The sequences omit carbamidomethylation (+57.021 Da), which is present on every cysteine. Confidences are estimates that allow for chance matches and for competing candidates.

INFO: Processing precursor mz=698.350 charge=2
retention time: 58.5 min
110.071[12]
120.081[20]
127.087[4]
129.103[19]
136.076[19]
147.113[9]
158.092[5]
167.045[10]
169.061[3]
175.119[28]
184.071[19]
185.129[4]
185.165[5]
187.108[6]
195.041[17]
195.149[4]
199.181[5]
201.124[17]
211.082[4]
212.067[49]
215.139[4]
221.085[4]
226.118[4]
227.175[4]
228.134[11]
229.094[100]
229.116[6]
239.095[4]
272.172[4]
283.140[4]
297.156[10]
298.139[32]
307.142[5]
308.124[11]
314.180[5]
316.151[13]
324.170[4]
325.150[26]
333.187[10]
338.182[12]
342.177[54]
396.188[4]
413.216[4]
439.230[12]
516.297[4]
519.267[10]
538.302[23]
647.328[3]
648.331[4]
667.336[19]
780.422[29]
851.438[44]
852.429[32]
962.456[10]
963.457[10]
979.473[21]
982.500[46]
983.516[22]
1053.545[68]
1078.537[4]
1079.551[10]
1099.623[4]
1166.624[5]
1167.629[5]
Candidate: NNIAMALEVTYR at M+1 (confidence 0.90)
Mods: none
Chemical formula: C60H99N17O19S
Calculated monoisotopic mass: 1393.7024 Da
Backbone bonds with an ion: 9 of 11
Source protein: ATP synthase peripheral stalk subunit b, mitochondrial (ATP5PB, P24539)
Neutral mass: 1394.685 Da (M+1 peak)
Order not shown by the fragments: M5-A6
Peak labels: 136.076 -> imm(Y), 158.092 -> y1-NH3+, 175.119 -> y1+, 185.129 -> internal IA, 201.124 -> internal VT, 211.082 -> b2-H2O+, 212.067 -> b2-NH3+, 228.134 -> internal NI, 229.094 -> b2+, 229.116 -> internal EV, 314.180 -> a3+, 324.170 -> b3-H2O+, 325.150 -> b3-NH3+, 338.182 -> y2+, 342.177 -> b3+, 396.188 -> b4-NH3+, 413.216 -> b4+, 439.230 -> y3+, 538.302 -> y4+, 667.336 -> y5+, 780.422 -> y6+, 982.500 -> y8+, 1053.545 -> y9+, 1166.624 -> y10+, 1167.629 -> y10+ isotope

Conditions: The sample derives from Homo sapiens. Cleavage enzyme: trypsin. Peptides were fragmented with HCD.